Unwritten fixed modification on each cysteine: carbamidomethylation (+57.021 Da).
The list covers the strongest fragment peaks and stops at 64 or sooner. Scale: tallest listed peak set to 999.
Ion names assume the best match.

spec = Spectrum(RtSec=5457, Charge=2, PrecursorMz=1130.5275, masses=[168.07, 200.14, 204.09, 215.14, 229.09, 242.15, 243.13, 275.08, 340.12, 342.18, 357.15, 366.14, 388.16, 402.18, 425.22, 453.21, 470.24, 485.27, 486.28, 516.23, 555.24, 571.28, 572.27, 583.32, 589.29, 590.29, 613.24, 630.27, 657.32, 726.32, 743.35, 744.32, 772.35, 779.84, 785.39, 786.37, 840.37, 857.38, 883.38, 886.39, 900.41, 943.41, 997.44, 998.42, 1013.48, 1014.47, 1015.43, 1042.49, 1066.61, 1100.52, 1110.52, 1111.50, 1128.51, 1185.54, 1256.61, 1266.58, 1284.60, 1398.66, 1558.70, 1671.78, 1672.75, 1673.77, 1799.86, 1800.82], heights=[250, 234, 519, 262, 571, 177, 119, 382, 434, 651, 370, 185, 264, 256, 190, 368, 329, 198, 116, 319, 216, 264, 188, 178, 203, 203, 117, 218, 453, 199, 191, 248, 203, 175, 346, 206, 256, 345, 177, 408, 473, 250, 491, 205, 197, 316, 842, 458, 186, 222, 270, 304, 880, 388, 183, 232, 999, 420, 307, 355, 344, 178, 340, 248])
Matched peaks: y5 (589.29); b2 +LE (243.13); b5 +GGK (485.27); b7 +GD (657.32); b8 +Q (785.39); b9 +D (900.41); b10 +D (1015.43); b11 +L (1128.51); b12 +G (1185.54); b13 +V (1284.60); b14 +N (1398.66); b15 +C (1558.70); b15(2+) (779.84); b16 +L (1671.78); b17 +Q (1799.86); b19(2+) +NN (1014.47); y5-H2O (571.28); y5-NH3 (572.27); b9-NH3 (883.38); b10-H2O (997.44); b10-NH3 (998.42); b11-H2O (1110.52); b11-NH3 (1111.50); b13-H2O (1266.58); a2 (215.14); a11 (1100.52); a13 (1256.61); int. NN (229.09); int. LQ (242.15); int. NC (275.08); int. NNL (342.18); int. QNN (357.15); int. NCL (388.16); int. CLQ (402.18); int. LQNN (470.24); int. NCLQ (516.23)
Rank 1: LEGGKGDQDDLGVNCLQNNLT
Confidence in the match: 0.99
Next best: none found
Mods: only the fixed ones | Precursor error: -1.5 ppm | Cleavages seen: 14 of 20 | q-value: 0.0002 | Taxon: Mus musculus | Observed mass: 2259.040 Da | Stretches of unproven order: L1-E2, G3-K5, G6-D7, L20-T21

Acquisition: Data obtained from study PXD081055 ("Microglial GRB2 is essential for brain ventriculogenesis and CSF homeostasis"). The analysed material came from Mus musculus. Recorded for this sample: material: whole brain; genotype: microglia-specific Grb2 knockout (Cx3cr1-Cre Grb2 fl/fl); health: hydrocephalus. Enzyme used for proteolysis: trypsin. Spectra were recorded on Q Exactive Plus using HCD fragmentation.